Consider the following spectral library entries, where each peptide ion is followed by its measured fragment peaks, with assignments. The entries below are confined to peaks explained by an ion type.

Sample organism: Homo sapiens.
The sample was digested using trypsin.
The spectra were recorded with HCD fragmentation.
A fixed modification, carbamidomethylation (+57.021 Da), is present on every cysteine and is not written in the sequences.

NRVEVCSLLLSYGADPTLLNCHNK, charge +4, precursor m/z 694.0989
102.056;0.05 <imm E>
129.102;0.13 <y1-H2O>
130.086;0.05 <y1-NH3>
133.043;0.07 <imm C(cam)>
136.076;1.00 <imm Y>
147.113;0.12 <y1>
244.092;0.05 <int. GAD>
261.157;0.14 <y2>
308.124;0.08 <int. SYG>
398.213;0.07 <y3>
407.156;0.14 <int. YGAD>
414.193;0.06 <b7-H2O++>
423.202;0.07 <b7++>
470.738;0.12 <b8-H2O++>
474.235;0.09 <int. CSLL>
479.743;0.11 <b8++>
536.285;0.10 <b9++>
548.782;0.37 <y9++>
558.243;0.07 <y4>
598.333;0.09 <b5>
606.295;0.08 <y10++>
670.326;0.27 <y12++>
672.289;0.13 <y5>
751.858;0.21 <y13++>
785.371;0.16 <y6>
795.373;0.27 <y14++>
827.382;0.16 <b7-H2O>
838.410;0.06 <b22+++>
845.394;0.30 <b7>
851.914;0.14 <y15++>
898.457;0.07 <y7>
908.452;0.06 <y16++>
930.478;0.09 <a8>
958.478;0.49 <b8>
999.514;0.06 <y8>
1071.562;0.31 <b9>
1096.558;0.45 <y9>
1211.581;0.09 <y10>
1339.638;0.06 <y12>
Match confidence: 99%